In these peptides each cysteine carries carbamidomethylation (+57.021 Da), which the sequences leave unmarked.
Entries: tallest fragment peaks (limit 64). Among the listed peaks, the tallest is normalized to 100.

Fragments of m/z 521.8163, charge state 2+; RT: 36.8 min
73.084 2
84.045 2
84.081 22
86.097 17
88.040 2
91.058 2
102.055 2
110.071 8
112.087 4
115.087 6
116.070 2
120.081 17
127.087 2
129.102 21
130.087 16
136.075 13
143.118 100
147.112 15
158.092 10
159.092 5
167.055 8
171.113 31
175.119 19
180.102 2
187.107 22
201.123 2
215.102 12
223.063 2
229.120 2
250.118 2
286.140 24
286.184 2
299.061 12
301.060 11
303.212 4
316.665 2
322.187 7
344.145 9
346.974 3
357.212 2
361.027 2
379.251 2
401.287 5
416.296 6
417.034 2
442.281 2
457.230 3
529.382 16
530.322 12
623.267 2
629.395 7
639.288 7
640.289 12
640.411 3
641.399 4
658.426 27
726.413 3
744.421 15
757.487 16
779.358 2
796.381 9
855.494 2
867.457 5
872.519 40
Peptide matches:
#1 AVDVELLRK: 99%
Modifications: none
Formula: C46H83N13O14
Intensity explained: 66%
Cleavages seen: 7 of 8
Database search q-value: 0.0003
Precursor neutral mass: 1041.618 Da
Peak annotations: 147.112 y(1); 303.212 y(2); 416.296 y(3); 529.382 y(4); 658.426 y(5); 757.487 y(6); 379.251 y(6)(2+); 872.519 y(7); 171.113 b(2); 286.140 b(3); 129.102 y(1)-18; 130.087 y(1)-17; 286.184 y(2)-17; 640.411 y(5)-18; 641.399 y(5)-17; 855.494 y(7)-17; 143.118 a(2); 187.107 internal VD-28; 201.123 internal VE-28; 215.102 internal VD; 229.120 internal VE; 344.145 internal DVE; 457.230 internal DVEL; 84.045 Imm-E-18; 84.081 Imm-K-17; 86.097 Imm-L/I; 88.040 Imm-D; 102.055 Imm-E; 112.087 Imm-R-17

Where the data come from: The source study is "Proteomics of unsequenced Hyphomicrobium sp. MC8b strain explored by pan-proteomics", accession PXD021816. Species sampled: Hyphomicrobium sp. MC8b. Conditions of this sample: strain: MC8b; material: cells; medium: mineral minimal medium; time: exponential phase; genome: PRJEB40967. Enzyme: trypsin. MS instrument: Q Exactive HF.